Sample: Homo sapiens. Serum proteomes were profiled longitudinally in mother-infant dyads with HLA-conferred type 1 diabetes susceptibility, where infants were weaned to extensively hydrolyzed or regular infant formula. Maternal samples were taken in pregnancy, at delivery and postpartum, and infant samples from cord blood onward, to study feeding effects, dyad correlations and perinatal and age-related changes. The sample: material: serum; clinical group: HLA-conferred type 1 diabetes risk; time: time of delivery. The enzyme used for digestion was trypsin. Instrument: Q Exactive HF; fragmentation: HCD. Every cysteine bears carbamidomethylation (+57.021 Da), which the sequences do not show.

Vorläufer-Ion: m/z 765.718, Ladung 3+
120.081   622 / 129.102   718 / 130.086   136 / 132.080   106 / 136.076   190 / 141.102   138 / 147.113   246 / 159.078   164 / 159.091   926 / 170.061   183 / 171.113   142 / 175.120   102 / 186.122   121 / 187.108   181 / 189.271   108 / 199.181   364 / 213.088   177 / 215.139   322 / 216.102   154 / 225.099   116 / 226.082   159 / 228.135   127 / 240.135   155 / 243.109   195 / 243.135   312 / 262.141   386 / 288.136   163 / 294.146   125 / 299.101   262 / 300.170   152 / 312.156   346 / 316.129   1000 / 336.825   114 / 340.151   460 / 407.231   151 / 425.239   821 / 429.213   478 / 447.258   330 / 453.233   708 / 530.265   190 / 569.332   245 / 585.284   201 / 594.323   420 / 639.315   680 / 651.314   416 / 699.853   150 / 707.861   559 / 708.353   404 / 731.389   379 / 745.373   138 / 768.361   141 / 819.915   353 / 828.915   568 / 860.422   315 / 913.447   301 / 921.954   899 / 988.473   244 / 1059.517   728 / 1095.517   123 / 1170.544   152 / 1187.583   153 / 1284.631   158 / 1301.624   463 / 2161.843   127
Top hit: [Glu->pyro-Glu]-EDLIWELLNQAQEHFGKDK 75%; alternatively something else 25%
Neutral mass: 2294.132 Da
Assigned peaks:
  120.081 immonium F
  129.102 y1-H2O
  130.086 y1-NH3
  147.113 y1
  159.091 immonium W
  186.122 internal GK
  187.108 y3-NH3^2
  215.139 internal EL-CO
  228.135 internal LN
  243.109 internal NQ
  243.135 internal EL
  262.141 y2
  288.136 internal WE-CO
  300.170 internal IW
  312.156 a3
  316.129 internal WE
  340.151 b3
  425.239 a4
  429.213 internal IWE
  447.258 y4
  453.233 b4
  530.265 y9^2
  585.284 y10-H2O^2
  594.323 y5
  639.315 b5
  651.314 y11^2
  707.861 y12^2
  731.389 y6
  768.361 b6
  819.915 y14-H2O^2
  828.915 y14^2
  860.422 y7
  913.447 y15-NH3^2
  921.954 y15^2
  988.473 y8
  1059.517 y9
  1170.544 y10-NH3
  1187.583 y10
  1301.624 y11